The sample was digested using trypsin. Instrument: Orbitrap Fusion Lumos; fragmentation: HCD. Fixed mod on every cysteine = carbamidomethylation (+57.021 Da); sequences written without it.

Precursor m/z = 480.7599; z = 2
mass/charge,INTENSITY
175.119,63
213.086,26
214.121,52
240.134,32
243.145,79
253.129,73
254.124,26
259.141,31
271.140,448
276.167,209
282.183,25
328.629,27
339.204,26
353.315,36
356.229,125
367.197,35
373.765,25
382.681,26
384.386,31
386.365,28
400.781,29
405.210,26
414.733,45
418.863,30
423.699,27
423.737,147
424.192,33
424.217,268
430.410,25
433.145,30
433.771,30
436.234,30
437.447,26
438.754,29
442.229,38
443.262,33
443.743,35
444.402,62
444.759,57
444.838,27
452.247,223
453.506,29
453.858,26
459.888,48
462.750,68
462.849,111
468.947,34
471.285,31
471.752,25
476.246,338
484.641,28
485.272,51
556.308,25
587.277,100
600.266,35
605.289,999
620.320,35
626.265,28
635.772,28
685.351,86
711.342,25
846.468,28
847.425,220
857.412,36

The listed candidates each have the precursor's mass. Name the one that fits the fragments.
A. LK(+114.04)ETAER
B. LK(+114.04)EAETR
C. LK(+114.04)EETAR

B. Number of matched b and y ions: 7 for A, 11 for B and 7 for C.

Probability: 0.99
Peak identities: 175.119 [y1], 259.141 [y2-NH3], 276.167 [y2], 339.204 [b2-NH3], 356.229 [b2], 405.210 [y3], 424.217 [y6^2], 471.752 [parent-H2O^2], 476.246 [y4], 485.272 [b3], 556.308 [b4], 587.277 [y5-H2O], 605.289 [y5], 685.351 [b5], 847.425 [y6]